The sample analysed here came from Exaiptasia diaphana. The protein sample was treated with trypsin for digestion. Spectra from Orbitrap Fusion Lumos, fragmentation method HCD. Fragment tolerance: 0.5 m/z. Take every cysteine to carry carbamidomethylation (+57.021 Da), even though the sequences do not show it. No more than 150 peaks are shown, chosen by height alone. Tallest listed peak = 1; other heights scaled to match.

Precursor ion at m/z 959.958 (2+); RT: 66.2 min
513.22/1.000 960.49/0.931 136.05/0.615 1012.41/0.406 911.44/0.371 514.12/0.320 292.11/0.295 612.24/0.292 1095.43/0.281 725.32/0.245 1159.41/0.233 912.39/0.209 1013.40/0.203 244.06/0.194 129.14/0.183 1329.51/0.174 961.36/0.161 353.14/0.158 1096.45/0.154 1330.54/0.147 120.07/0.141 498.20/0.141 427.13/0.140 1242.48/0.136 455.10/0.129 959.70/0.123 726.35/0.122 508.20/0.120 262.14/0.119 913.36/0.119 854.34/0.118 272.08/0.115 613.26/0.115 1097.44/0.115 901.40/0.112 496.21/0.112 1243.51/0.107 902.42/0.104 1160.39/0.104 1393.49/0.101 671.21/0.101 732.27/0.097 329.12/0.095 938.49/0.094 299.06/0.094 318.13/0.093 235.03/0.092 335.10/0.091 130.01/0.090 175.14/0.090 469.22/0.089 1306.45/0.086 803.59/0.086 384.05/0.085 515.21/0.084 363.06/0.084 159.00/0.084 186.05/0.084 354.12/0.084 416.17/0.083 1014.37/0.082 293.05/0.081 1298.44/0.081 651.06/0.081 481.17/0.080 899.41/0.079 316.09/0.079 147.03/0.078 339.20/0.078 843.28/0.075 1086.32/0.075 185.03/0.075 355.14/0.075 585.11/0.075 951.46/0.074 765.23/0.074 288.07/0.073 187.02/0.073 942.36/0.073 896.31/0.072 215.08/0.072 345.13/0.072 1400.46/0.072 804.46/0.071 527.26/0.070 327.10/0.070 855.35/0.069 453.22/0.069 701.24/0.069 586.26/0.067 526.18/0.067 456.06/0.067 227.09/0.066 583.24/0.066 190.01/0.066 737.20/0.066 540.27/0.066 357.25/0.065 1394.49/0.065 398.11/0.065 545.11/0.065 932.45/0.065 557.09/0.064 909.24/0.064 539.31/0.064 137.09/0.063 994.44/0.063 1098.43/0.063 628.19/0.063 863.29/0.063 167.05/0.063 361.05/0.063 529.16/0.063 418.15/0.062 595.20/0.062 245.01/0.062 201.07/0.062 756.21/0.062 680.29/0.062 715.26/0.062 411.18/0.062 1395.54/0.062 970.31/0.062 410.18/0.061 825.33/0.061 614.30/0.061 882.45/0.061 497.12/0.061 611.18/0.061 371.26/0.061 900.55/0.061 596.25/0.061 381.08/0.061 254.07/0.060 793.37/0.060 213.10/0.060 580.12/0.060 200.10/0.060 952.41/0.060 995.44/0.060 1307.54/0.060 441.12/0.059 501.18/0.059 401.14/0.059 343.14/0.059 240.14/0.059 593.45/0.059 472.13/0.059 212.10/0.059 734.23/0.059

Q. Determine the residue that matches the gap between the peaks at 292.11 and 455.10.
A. The separation is 162.99, consistent with tyrosine (Y) at residue mass 163.06.

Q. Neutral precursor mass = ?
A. 1917.901 Da. Working: subtract the proton mass 1.00728 from the m/z, then multiply by 2.

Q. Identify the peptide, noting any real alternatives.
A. AGYYASFM[+15.9949]TGEIVPSGPR
Certainty: 99%

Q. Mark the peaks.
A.
- F immonium, 120.07
- Y immonium, 136.05
- y1, 175.14
- y2-H2O, 254.07
- y2, 272.08
- b3, 292.11
- y3, 329.12
- y4-H2O, 398.11
- y4, 416.17
- a4, 427.13
- b4, 455.10
- y5-NH3, 496.21
- a5, 498.20
- b5-H2O, 508.20
- y5, 513.22
- y5 M+1, 514.12
- b5, 526.18
- a6, 585.11
- y6, 612.24
- y7, 725.32
- y7 M+1, 726.35
- a7, 732.27
- y8, 854.34
- y8 M+1, 855.35
- y9, 911.44
- y9 M+1, 912.39
- y10-H2O, 994.44
- y10, 1012.41
- y10 M+1, 1013.40
- y11, 1159.41
- y11 M+1, 1160.39
- y12, 1306.45
- y13, 1393.49
- y13 M+1, 1394.49

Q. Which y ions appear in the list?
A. y1, y2, y3, y4, y5, y6, y7, y8, y9, y10, y11, y12 and y13.

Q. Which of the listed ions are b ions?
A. b3, b4 and b5.

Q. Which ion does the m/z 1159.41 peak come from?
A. m/z: 1159.41 | Ion: y11 | Description: the last 11 residues (MTGEIVPSGPR), charge 1+

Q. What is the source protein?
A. GST C-terminal domain-containing protein (A0A913Y6X6), residues 268 to 285.